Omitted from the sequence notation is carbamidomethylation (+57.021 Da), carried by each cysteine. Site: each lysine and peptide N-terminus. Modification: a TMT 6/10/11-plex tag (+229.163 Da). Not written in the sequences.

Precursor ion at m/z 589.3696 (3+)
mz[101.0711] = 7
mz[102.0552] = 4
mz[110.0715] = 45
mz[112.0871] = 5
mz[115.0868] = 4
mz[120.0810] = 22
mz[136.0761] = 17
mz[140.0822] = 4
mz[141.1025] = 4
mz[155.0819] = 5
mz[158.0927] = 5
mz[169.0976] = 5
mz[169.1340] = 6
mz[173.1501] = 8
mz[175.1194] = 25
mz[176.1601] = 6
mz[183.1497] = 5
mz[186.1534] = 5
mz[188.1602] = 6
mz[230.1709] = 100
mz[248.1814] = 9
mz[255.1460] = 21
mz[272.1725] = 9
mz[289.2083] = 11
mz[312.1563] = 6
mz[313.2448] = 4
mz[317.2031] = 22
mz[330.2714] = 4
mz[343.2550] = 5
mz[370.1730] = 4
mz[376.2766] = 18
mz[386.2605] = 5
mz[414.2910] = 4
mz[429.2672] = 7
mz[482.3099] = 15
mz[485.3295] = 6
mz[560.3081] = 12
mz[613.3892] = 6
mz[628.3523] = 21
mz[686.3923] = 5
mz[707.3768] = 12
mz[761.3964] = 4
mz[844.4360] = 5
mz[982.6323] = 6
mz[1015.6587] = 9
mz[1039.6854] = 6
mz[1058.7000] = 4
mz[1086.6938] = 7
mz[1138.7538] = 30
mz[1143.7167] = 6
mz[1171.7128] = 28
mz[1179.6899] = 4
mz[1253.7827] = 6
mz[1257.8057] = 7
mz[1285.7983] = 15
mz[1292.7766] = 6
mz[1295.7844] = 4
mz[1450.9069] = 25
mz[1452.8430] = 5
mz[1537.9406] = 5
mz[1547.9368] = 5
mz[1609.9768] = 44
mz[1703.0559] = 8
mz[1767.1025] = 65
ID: SPVDVSKIPLPR 99%
Molecular formula: C75[13C]8H142N18[15N]2O21 | Explained intensity: 41% | Cleavages seen: 8 of 11 | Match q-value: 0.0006 | Protein match: Lysine-specific demethylase 4A (KDM4A, O75164) | Position in protein: 814-825 | Taxon: Homo sapiens | Neutral mass: 1765.087 Da
Annotated peaks: {"cleaved tag": 230.1709, "y_8": 1138.7538, "b_7": 1171.7128, "y_1": 175.1194, "b_1": 317.2031, "b_4": 628.3523, "y_2-17": 255.1460, "y_4": 482.3099, "a_1": 289.2083, "y_2": 272.1725, "PVD internal": 312.1563, "y_7": 1039.6854, "a_7": 1143.7167, "y_9": 1253.7827, "a_3": 485.3295, "a_2": 386.2605, "y_1-17": 158.0927, "imm R-17": 112.0871}

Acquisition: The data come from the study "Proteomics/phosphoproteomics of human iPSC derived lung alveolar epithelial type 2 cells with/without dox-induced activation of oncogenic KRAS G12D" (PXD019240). Source organism: Homo sapiens. The peptides come from proteins digested with trypsin. Instrument used: Q Exactive HF-X. Fragment m/z values are singly charged equivalents where a charge could be assigned, and as recorded otherwise.